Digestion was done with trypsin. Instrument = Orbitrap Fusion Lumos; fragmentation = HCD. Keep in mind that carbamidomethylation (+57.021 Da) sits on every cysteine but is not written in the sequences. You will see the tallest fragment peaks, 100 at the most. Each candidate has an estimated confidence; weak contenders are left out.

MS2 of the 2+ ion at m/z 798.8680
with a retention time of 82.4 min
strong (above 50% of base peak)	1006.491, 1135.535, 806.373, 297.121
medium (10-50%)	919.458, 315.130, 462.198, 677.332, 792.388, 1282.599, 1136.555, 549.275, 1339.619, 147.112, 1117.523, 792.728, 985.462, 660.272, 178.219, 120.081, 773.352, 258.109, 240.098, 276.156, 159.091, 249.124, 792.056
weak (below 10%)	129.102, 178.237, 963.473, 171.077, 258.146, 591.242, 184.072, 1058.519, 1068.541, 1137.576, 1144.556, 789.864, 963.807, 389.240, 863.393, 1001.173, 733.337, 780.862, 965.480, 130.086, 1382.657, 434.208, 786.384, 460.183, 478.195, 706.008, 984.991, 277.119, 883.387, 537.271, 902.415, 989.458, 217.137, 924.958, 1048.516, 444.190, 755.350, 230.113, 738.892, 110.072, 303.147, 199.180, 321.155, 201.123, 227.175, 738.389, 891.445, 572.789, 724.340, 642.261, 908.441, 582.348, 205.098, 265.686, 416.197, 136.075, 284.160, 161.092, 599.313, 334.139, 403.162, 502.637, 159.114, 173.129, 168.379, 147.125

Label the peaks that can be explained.
1006.491 [y8], 1135.535 [y9], 806.373 [y6], 297.121 [b4-H2O], 919.458 [y7], 315.130 [b4], 462.198 [b5], 677.332 [y5], 1282.599 [y10], 549.275 [y4], 1339.619 [y11], 147.112 [y1], 1117.523 [y9-H2O], 120.081 [immonium F], 773.352 [b8-H2O], 258.109 [b3], 240.098 [b3-H2O], 276.156 [y2], 249.124 [int(FE-CO)], 129.102 [y1-H2O], 171.077 [b2], 258.146 [y2-H2O], 591.242 [b6], 789.864 [precursor-H2O++], 389.240 [y3], 733.337 [y13-H2O++], 130.086 [y1-NH3], 277.119 [int(FE)], 989.458 [y8-NH3], 444.190 [b5-H2O], 230.113 [a3], 201.123 [int(SL)], 205.098 [int(GF)], 334.139 [int(GFE)], 403.162 [int(CLE)], 173.129 [int(SL-CO)]

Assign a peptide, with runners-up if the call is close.
[+42.0106]-AGSGFESLEQCLEK, 0.99